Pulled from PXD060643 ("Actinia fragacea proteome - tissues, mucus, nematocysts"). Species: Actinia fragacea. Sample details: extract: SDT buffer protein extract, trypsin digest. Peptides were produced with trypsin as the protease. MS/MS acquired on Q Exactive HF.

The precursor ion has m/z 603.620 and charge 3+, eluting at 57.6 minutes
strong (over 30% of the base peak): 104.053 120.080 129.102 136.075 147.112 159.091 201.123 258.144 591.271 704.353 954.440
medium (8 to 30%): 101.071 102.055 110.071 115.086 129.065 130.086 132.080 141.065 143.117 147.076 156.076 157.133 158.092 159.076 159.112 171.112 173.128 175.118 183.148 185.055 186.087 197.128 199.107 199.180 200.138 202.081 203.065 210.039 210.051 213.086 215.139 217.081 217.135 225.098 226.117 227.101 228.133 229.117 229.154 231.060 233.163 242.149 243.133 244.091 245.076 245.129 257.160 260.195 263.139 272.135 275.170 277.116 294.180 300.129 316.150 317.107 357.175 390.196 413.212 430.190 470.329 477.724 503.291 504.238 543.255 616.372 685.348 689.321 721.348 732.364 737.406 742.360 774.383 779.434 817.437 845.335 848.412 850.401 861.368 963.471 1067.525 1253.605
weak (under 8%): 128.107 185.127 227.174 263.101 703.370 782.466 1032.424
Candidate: NANLFEGDMILSNDQK, firm
Calculated monoisotopic mass: 1807.8411 Da
Intensity explained: 39%
Backbone bonds with an ion: 12 of 15
Protein: Metalloendopeptidase (LOC116298933, A0A6P8I607)
Measured neutral mass: 1807.838 Da
Residues whose order the peaks leave open: N1-A2, F5-E6, G7-D8
Fragment matches: imm. F (120.080), y6 (704.353), y5 (591.271), imm. M (104.053), y1-H2O (129.102), y1 (147.112), y2-NH3 (258.144), y2 (275.170), b2 (186.087), imm. E (102.055), y1-NH3 (130.086), b3 (300.129), y7 (817.437), b4 (413.212), a2 (158.092), imm. Q (101.071), y4 (504.238), b8 (861.368), y3 (390.196), a3 (272.135), internal LSND (430.190), y2-H2O (257.160), b5-NH3 (543.255), b6 (689.321), internal SND (317.107)